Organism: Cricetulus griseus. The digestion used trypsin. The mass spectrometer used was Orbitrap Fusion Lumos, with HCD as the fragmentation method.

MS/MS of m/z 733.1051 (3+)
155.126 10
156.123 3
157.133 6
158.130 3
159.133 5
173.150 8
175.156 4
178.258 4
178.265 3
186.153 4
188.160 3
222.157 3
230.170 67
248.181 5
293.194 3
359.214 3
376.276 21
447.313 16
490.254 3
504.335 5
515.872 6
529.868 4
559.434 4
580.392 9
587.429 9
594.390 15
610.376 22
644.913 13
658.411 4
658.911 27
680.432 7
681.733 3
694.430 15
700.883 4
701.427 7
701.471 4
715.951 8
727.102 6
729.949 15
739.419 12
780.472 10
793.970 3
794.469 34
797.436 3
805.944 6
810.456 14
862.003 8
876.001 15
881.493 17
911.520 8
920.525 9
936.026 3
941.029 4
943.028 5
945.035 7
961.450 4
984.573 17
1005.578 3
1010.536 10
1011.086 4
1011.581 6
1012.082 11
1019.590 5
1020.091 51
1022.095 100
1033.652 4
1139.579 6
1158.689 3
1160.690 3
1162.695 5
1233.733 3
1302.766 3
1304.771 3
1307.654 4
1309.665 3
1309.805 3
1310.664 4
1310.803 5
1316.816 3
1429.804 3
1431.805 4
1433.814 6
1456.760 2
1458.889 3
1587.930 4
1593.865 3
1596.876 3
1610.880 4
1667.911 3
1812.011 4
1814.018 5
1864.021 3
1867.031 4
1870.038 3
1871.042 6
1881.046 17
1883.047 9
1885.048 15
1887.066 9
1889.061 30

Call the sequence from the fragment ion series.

From precursor m/z 733.1051 and charge 3+, the neutral mass comes to 2196.293 Da.

y ions: C-terminus first, starting mass water plus a proton (19.018):
y1 376.276: +357.258 = K(+229.16)
y2 447.313: +71.037 = A
y3 610.376: +163.063 = Y
y4 739.419: +129.043 = E
y5 810.456: +71.037 = A
y6 881.493: +71.037 = A
y7 1010.536: +129.043 = E
y8 1139.579: +129.043 = E
y10 1610.880: +471.301 = maybe K(+229.16) + N; order not shown
Step from the final y ion to the whole peptide (MH+): 586.42 = K(+229.16) with the terminal +229.16

Beginning at a proton (1.007), read the b ions from the N-terminus:
b1 587.429: +586.422 = K(+229.16) with the terminal +229.16
b2 701.471: +114.042 = N
b ion 1316.816: +615.345 = a gap of unknown composition
b ion 1458.889: +142.073 = maybe A + A
b ion 1587.930: +129.041 = E
From the final b ion to the whole peptide (MH+ minus water): 591.36 = a gap of unknown composition

Across the two ladders, b 701.471 to the complement of y 1139.579: 357.26 = K(+229.16)

Peptide: (+229.16)-K(+229.16)NK(+229.16)EEAAEYAK(+229.16) | calculated mass: 2196.293 Da.

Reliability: 0.99
Labelled peaks: y1 = 376.276, y2 = 447.313, y3 = 610.376, y4 = 739.419, y5 = 810.456, y6 = 881.493, y7 = 1010.536, y8 = 1139.579, y10 = 1610.880, y10^2 = 805.944, b1 = 587.429, b2 = 701.471, b3^2 = 529.868, b4^2 = 594.390, b5 = 1316.816, b5^2 = 658.911, b6^2 = 694.430, b7 = 1458.889, b7^2 = 729.949, b8 = 1587.930, b8^2 = 794.469, b9^2 = 876.001, b10^2 = 911.520, y10-NH3 = 1593.865, y10-NH3^2 = 797.436, a1 = 559.434, parent-H2O^3 = 727.102, whole tag = 230.170